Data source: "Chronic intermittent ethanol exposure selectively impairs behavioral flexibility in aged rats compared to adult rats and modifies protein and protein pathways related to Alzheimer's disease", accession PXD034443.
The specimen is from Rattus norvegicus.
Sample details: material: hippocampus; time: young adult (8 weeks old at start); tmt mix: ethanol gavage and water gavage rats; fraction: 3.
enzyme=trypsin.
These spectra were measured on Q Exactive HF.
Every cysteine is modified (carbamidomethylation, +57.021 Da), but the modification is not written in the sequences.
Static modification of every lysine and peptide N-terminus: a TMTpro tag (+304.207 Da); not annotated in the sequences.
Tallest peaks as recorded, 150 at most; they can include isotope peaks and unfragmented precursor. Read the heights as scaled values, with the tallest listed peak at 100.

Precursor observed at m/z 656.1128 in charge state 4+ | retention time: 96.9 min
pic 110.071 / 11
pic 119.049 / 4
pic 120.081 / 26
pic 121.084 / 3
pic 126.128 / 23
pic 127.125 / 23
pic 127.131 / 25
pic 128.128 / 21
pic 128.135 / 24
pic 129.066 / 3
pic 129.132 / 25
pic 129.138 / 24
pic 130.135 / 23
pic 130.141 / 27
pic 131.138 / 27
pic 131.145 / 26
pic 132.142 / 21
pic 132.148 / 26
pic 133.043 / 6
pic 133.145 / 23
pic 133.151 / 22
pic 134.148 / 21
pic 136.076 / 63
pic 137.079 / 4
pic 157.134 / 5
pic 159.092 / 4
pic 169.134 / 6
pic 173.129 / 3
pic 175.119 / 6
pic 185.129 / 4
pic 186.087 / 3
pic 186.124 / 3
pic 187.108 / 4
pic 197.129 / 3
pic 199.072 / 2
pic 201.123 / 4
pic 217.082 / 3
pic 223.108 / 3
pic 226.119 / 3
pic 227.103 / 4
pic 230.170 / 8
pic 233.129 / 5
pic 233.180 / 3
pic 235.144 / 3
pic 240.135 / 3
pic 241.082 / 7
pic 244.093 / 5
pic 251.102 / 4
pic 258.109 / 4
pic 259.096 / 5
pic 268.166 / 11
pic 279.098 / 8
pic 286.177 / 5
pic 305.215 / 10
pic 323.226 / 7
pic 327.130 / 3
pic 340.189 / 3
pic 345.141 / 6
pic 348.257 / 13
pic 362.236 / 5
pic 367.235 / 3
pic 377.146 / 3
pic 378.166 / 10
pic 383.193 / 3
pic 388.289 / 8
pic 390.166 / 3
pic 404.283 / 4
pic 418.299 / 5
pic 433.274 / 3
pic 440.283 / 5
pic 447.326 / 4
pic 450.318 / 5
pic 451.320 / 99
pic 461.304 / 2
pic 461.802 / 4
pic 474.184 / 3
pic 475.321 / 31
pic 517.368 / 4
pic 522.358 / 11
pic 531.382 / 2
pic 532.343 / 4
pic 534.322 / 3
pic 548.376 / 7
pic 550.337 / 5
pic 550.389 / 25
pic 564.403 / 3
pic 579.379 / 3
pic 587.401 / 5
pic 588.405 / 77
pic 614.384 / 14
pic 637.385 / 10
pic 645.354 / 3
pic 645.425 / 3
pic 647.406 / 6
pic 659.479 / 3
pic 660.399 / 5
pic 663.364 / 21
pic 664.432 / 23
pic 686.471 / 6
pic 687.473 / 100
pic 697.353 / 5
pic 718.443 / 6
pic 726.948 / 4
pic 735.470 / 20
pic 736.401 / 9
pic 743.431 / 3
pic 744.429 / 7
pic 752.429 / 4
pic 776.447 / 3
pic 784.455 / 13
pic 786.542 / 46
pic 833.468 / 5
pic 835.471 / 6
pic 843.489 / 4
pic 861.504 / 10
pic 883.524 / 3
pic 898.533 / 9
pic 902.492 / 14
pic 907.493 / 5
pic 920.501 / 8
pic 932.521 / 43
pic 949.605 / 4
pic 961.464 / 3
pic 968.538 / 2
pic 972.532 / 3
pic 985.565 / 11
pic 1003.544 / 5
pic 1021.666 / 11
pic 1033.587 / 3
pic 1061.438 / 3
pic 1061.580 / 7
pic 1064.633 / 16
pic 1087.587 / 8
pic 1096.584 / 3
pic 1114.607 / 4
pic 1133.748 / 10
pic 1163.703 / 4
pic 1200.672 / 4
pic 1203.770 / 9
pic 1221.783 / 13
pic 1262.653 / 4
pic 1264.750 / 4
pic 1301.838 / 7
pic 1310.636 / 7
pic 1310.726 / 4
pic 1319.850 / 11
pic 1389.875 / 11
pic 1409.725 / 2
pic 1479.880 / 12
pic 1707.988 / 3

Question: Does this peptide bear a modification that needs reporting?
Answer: None.

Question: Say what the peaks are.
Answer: 126.128 reporter, 127.125 reporter, 127.131 reporter, 128.128 reporter, 128.135 reporter, 129.132 reporter, 129.138 reporter, 130.135 reporter, 130.141 reporter, 131.138 reporter, 131.145 reporter, 132.142 reporter, 132.148 reporter, 133.145 reporter, 133.151 reporter, 134.148 reporter, 136.076 Imm-Y, 137.079 Imm-Y iso1, 173.129 internal VT-CO, 186.087 internal AN, 199.072 internal TD-H2O, 201.123 internal VT, 217.082 internal TD, 223.108 internal SY-CO, 244.093 internal DQ, 251.102 internal SY, 258.109 internal QE, 279.098 internal YD, 305.215 cleaved tag, 327.130 internal TDQ-H2O, 345.141 internal TDQ, 362.236 b1+, 378.166 internal VYD, 447.326 a2+, 451.320 y1+, 474.184 internal TDQE, 475.321 b2+, 550.389 y2+, 588.405 b3+, 647.406 y3-NH3+, 659.479 a4+, 664.432 y3+, 687.473 b4+, 718.443 y4-NH3+, 735.470 y4+, 786.542 b5+, 898.533 y5+, 949.605 b6+, 968.538 y6-NH3+, 985.565 y6+, 1064.633 b7+, 1114.607 y7+, 1163.703 b8+, 1264.750 b9+

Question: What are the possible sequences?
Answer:
  GIIVVYDVTDQESYANVK - 99%

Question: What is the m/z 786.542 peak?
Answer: The signal at m/z 786.542 corresponds to b5+, namely the first 5 residues (GIIVV), charge 1+.

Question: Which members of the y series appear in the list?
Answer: y1, y2, y3, y4, y5, y6 and y7.